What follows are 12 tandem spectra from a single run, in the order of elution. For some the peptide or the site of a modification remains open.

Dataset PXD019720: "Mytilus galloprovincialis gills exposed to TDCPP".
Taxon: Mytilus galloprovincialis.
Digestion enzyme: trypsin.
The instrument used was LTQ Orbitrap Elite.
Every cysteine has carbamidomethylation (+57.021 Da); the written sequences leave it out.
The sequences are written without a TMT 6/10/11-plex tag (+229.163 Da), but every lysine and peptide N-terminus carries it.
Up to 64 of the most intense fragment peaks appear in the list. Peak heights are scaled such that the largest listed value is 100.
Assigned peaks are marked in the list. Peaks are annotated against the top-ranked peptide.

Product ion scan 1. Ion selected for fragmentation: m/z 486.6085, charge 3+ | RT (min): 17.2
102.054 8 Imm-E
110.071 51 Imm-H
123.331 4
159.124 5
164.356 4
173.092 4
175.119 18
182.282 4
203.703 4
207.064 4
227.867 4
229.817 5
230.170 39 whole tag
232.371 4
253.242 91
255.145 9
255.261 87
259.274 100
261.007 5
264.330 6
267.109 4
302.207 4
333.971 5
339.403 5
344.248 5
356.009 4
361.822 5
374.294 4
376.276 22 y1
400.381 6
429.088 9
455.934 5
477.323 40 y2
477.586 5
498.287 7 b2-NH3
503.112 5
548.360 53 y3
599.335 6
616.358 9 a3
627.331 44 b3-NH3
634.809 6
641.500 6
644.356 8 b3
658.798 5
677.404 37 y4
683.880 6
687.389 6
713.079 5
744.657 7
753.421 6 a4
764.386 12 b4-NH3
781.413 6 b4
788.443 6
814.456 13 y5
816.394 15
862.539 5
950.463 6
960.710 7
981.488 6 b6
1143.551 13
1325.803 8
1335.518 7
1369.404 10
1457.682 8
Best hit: REEHEATK - good
Species: Mytilus galloprovincialis | Precursor neutral mass: 1456.804 Da

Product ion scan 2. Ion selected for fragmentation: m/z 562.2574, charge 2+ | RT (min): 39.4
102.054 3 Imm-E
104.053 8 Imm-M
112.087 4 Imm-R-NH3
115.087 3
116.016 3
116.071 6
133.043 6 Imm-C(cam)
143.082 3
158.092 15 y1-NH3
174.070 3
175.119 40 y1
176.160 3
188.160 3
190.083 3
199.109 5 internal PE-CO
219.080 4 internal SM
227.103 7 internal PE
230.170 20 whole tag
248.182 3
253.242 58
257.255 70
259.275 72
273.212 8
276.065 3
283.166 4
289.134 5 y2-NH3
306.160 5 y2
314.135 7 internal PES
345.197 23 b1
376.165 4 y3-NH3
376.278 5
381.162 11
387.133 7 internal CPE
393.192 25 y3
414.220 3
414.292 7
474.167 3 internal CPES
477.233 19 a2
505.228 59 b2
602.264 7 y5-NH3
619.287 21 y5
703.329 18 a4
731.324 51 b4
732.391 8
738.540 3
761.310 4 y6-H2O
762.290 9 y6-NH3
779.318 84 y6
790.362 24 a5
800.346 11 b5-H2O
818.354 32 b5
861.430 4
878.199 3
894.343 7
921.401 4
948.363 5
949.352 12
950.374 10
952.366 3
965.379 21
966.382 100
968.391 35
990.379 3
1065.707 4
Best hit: DCPESMR - fair
Precursor neutral mass: 1122.500 Da

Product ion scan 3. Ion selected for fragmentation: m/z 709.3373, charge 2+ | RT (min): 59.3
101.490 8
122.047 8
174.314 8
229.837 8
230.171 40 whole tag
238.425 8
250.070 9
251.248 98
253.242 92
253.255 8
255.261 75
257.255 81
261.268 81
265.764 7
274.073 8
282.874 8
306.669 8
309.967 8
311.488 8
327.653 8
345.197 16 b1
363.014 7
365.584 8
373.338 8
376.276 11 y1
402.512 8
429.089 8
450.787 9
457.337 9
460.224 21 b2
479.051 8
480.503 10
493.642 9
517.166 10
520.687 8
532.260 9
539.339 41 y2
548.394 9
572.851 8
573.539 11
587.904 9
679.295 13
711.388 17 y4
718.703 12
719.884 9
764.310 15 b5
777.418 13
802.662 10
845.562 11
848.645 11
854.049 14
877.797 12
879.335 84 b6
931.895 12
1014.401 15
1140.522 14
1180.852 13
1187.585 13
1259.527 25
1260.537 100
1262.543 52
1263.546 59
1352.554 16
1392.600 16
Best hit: DDCSGDYK - good
Species: Mytilus galloprovincialis | Precursor neutral mass: 1416.660 Da

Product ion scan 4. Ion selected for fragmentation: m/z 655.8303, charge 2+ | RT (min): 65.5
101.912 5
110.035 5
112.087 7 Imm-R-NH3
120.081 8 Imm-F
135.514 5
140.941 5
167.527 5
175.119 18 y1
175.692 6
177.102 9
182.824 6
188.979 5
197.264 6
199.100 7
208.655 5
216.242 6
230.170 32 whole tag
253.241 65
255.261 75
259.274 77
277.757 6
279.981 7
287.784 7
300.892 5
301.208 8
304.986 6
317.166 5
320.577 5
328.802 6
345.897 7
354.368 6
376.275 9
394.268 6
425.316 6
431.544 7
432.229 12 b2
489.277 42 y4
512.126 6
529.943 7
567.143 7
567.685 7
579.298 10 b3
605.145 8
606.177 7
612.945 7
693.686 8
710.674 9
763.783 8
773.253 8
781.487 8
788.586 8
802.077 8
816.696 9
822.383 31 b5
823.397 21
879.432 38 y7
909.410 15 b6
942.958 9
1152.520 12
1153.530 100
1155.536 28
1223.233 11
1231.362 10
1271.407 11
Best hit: SDFQDSVQR - tentative
Precursor neutral mass: 1309.646 Da

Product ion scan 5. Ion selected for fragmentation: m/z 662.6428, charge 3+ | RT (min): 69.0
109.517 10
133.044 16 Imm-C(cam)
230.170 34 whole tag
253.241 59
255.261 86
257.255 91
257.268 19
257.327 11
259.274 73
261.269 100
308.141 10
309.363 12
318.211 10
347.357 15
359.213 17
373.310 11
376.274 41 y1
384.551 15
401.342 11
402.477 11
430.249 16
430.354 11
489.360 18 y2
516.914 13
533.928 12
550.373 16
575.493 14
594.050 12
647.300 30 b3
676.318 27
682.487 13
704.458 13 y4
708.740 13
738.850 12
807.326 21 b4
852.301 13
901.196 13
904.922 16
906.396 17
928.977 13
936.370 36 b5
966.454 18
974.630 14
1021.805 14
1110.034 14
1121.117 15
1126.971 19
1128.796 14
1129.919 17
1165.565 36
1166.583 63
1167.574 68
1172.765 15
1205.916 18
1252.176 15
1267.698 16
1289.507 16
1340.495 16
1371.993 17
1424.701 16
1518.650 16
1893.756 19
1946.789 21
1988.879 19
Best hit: CEQCECADSQIK - good
Species: Mytilus galloprovincialis | Precursor neutral mass: 1984.907 Da

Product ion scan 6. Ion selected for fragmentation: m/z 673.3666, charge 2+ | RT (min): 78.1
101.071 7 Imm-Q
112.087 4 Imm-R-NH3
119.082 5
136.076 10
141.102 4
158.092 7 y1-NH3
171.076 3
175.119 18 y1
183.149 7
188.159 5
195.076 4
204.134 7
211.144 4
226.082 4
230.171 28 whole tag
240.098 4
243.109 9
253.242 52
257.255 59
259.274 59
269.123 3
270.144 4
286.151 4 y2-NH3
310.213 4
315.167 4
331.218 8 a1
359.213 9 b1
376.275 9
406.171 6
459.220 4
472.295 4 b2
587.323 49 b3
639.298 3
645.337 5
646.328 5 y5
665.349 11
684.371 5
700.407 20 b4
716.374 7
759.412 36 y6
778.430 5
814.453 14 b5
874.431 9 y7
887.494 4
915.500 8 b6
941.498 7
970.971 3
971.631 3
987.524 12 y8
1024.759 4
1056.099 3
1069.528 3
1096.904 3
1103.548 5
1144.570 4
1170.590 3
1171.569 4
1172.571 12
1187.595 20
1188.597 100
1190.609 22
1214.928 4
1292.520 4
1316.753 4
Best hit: ELDINTQQR - good
Species: Mytilus galloprovincialis | Precursor neutral mass: 1344.719 Da

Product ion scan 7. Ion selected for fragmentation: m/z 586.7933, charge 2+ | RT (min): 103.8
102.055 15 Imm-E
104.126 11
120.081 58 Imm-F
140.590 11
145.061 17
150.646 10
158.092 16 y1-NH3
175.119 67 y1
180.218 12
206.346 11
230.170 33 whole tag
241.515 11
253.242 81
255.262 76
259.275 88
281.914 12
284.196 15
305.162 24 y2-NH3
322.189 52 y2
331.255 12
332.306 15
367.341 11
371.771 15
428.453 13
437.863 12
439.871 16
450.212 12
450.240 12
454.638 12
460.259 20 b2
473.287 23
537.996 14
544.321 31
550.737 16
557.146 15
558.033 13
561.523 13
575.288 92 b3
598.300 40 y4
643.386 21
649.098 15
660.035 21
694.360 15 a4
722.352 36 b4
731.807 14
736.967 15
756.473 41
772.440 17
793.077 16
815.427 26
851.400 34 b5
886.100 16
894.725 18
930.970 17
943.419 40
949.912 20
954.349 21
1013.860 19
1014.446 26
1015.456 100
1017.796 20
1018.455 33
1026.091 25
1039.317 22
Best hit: TEDFEFR - tentative
Precursor neutral mass: 1171.572 Da

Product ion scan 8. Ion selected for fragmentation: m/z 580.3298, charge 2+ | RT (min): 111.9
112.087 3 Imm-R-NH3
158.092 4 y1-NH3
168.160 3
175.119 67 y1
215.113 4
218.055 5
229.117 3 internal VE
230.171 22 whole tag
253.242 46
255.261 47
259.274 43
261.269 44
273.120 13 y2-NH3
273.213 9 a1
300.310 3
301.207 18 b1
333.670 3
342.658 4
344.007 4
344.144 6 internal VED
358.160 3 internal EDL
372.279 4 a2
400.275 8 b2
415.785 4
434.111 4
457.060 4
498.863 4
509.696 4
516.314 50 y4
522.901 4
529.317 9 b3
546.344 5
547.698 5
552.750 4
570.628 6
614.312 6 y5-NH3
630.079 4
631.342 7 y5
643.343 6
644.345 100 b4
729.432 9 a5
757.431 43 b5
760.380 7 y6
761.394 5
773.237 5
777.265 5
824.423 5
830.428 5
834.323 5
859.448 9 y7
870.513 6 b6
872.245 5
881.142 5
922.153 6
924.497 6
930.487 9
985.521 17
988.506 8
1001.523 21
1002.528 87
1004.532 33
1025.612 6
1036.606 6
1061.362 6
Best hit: AVEDLIDR - good
Species: Mytilus galloprovincialis | Precursor neutral mass: 1158.645 Da

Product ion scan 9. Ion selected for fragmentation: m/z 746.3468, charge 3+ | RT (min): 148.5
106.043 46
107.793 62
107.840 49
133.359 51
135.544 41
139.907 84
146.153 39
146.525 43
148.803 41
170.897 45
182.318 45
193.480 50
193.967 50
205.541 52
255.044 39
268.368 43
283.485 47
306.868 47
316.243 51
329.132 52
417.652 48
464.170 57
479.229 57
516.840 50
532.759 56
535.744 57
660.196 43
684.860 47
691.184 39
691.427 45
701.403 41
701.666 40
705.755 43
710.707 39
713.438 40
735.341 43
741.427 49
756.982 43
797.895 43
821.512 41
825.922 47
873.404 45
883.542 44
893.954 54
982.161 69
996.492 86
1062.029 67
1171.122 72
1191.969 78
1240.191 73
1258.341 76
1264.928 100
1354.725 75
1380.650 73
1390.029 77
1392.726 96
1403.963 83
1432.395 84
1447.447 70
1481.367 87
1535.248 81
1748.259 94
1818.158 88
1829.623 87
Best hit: no peptide assigned
Precursor neutral mass: 2236.019 Da

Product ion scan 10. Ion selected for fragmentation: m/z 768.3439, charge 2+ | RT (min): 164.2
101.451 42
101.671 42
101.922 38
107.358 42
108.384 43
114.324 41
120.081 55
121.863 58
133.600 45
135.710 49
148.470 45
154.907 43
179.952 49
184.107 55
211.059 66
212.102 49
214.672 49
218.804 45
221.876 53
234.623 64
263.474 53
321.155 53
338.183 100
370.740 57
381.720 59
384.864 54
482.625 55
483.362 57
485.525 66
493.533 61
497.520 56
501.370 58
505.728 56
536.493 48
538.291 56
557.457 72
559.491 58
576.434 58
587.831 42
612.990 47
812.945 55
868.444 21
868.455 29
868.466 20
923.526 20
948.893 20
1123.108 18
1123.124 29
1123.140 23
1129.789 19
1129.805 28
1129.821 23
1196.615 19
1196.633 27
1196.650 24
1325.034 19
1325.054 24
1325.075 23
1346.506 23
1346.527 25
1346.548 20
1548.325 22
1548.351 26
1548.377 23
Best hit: unidentified
Precursor neutral mass: 1534.673 Da

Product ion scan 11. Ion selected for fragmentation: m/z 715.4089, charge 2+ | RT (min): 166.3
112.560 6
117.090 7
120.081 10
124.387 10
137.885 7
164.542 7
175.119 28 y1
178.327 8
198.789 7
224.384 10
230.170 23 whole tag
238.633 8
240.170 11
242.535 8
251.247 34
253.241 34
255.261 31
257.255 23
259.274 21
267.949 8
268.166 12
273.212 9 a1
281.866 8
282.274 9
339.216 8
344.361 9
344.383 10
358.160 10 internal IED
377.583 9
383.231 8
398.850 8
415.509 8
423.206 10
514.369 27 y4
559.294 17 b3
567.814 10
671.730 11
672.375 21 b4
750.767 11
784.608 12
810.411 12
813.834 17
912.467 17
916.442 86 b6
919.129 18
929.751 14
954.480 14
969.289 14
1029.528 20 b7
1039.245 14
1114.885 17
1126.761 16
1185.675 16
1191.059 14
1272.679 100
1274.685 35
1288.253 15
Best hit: AEEIEDIILR - fair
Precursor neutral mass: 1428.803 Da

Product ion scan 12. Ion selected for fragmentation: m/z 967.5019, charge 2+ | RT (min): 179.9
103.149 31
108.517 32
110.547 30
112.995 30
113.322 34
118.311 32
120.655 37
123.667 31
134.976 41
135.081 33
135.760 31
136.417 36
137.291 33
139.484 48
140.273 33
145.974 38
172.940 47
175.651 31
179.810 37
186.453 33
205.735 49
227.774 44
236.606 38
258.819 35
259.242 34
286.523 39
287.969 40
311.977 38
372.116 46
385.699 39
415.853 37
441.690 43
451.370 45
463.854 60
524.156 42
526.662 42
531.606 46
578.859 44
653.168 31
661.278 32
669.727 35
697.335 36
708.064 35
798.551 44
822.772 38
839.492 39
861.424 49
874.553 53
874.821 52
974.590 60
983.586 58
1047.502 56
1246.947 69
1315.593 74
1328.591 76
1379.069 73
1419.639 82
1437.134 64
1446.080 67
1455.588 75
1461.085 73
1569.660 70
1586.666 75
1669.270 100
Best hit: none found
Precursor neutral mass: 1932.989 Da